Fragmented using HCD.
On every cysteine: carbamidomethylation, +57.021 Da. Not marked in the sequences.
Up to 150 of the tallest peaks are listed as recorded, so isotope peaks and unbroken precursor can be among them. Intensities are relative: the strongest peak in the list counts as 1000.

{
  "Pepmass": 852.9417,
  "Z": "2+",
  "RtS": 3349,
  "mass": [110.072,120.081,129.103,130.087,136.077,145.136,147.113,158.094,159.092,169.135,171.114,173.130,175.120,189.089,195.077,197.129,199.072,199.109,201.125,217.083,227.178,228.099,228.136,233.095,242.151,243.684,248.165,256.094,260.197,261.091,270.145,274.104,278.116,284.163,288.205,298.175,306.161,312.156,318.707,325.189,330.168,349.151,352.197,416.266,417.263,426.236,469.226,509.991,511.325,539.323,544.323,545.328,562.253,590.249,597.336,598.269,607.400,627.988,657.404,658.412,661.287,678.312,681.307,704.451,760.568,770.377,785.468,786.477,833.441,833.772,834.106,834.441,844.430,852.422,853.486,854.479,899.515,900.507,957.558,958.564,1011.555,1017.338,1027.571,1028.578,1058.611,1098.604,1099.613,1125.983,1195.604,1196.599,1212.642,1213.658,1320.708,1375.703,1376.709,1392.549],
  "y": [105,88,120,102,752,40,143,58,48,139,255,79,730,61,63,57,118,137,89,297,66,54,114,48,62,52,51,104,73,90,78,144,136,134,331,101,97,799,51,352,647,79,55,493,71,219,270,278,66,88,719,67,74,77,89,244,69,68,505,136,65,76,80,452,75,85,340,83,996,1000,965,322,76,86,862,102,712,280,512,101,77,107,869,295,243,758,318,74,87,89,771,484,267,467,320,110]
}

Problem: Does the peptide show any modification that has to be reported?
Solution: No modification to report.

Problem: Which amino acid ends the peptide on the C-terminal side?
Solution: R (arginine).

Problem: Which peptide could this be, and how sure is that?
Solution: DTIYNAQNQLQQLR
Match confidence: secure, 99%

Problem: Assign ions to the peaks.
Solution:
- 136.077: Y immonium
- 158.094: y1-NH3+
- 175.120: y1+
- 189.089: a2+
- 199.072: b2-H2O+
- 217.083: b2+
- 242.151: int(QL)
- 278.116: int(YN)
- 288.205: y2+
- 312.156: b3-H2O+
- 330.168: b3+
- 349.151: int(YNA)
- 416.266: y3+
- 544.323: y4+
- 545.328: y4+ isotope
- 590.249: b5-NH3+
- 657.404: y5+
- 658.412: y5+ isotope
- 661.287: b6-NH3+
- 678.312: b6+
- 785.468: y6+
- 786.477: y6+ isotope
- 844.430: precursor-NH3++
- 899.515: y7+
- 1027.571: y8+
- 1028.578: y8+ isotope
- 1098.604: y9+
- 1099.613: y9+ isotope
- 1212.642: y10+
- 1375.703: y11+
- 1376.709: y11+ isotope

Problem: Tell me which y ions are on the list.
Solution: y1, y2, y3, y4, y5, y6, y7, y8, y9, y10 and y11.

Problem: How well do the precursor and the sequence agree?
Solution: Error +5.7 ppm vs. calculated m/z 852.9368.

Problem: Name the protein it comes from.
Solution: Pleckstrin homology domain-containing family G member 5 (PLEKHG5, O94827), residues 677 to 690.

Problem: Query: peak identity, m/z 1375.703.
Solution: That's y11+ at m/z 1375.703, in other words the last 11 residues (YNAQNQLQQLR), charge 1+.